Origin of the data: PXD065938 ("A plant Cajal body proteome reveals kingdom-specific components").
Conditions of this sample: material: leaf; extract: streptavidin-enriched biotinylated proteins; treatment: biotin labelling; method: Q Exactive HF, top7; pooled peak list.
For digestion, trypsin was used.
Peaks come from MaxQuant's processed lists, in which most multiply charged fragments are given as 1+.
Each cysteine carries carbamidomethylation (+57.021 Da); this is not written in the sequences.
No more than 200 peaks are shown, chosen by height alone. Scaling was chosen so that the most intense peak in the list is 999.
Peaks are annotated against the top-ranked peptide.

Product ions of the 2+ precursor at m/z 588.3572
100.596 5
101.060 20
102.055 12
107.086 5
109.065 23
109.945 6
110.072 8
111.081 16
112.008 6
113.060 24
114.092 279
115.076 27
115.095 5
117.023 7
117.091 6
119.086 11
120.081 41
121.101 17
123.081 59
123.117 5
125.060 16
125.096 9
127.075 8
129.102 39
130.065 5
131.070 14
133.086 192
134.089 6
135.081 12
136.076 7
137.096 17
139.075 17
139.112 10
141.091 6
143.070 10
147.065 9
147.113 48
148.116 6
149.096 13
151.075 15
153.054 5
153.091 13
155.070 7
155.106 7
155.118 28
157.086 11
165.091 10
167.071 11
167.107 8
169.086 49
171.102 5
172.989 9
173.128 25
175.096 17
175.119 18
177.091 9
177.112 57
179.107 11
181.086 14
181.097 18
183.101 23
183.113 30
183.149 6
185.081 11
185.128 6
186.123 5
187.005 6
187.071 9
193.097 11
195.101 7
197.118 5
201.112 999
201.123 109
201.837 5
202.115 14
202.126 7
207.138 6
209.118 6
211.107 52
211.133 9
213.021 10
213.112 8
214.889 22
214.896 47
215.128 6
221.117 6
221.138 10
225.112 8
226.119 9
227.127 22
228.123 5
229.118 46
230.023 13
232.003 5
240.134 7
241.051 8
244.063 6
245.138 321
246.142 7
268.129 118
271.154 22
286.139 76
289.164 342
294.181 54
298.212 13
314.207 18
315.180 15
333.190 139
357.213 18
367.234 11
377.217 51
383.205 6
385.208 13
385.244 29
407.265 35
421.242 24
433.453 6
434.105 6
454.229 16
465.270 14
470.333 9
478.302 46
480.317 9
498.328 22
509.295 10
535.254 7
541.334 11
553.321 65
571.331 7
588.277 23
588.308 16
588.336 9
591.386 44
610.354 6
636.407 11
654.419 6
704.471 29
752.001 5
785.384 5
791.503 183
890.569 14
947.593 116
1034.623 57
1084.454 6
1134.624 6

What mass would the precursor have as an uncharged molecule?
Taking the proton mass 1.00728 off the m/z and then multiplying by 2 gives 1174.700 Da.

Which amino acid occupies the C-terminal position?
Residue: lysine (K).

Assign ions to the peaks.
147.113,y1 +K
294.181,y2 +F
407.265,y3 +L
478.302,y4 +A
591.386,y5 +L
704.471,y6 +L
791.503,y7 +S
890.569,y8 +V
947.593,y9 +G
1034.623,y10 +S
229.118,b2 +[Acetyl]-VS
286.139,b3 +G
385.208,b4 +V
129.102,y1-H2O
211.107,b2-H2O
268.129,b3-H2O
454.229,b5-H2O
114.092,a1
201.123,a2
357.213,a4
298.212,int(LLA)
314.207,int(SLL)
385.244,int(SLLA)
120.081,immonium F
115.095,a1 13C
148.116,y1 13C
202.126,a2 13C

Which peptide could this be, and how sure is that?
[Acetyl]-VSGVSLLALFK - 0.85 or none of these - 0.15

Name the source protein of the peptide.
40S ribosomal protein S23 (LOC104223004, A0A1U7W217, Nicotiana sylvestris), residues 124 to 134; number of other genes with the same peptide: 1.

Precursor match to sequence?
Referenced to the computed m/z of 588.3554, the error is +3.1 ppm.